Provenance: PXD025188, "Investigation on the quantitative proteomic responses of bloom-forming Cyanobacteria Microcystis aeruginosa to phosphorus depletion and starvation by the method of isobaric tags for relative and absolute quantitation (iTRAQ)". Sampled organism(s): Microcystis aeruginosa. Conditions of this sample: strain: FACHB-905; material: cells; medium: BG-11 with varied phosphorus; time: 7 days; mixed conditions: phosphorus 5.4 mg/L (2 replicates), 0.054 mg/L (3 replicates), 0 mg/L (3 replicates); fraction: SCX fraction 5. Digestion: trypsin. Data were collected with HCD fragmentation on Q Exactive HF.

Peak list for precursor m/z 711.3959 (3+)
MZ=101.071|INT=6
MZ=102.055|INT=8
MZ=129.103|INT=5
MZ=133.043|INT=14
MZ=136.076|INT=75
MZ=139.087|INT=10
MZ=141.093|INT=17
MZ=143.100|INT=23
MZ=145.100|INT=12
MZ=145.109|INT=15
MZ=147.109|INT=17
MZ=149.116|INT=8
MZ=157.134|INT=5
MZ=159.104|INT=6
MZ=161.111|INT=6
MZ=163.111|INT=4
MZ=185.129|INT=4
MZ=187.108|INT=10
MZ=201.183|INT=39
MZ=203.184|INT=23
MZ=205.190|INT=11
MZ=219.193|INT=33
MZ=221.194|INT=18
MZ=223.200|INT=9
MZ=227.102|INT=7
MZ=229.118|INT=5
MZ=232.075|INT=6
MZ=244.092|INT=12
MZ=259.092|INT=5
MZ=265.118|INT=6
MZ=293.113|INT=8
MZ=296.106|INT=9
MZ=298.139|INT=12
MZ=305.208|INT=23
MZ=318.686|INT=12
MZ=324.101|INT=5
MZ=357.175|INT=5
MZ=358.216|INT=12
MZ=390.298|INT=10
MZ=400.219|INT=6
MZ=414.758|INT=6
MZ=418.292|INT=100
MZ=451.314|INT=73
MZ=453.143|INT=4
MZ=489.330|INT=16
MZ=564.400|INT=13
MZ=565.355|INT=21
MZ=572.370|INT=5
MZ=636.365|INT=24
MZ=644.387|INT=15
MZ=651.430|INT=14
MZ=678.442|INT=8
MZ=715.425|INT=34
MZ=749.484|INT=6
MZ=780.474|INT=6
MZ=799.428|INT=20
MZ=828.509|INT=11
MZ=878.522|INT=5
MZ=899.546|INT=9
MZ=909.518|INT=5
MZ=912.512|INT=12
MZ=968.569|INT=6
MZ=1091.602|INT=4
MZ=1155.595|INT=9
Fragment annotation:
imm. Q	101.071
imm. E	102.055
imm. Y	136.076
int AI-CO	157.134
int AI	185.129
int VE	229.118
int QD	244.092
intact tag	305.208
int LQD	357.175
a1	390.298
b1	418.292
y1	451.314
b2	489.330
y2	565.355
b3-CH4SO	572.370
b3	636.365
y3	678.442
y4	749.484
b4	799.428
y5	878.522
b5	912.512
b7-CH4SO	1091.602
b7	1155.595
Candidate: [iTRAQ8plex]-LAM[Oxidation]YLQDVEAINK[iTRAQ8plex]
Confidence in the match: confident, 99%
Monoisotopic mass: 2131.1809 Da | Precursor error: -7.0 ppm | Matched intensity: 48% | Cleavages seen: 11 of 12 | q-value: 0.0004 | Source protein: Glycine--tRNA ligase alpha subunit (glyQ, B0JSD7)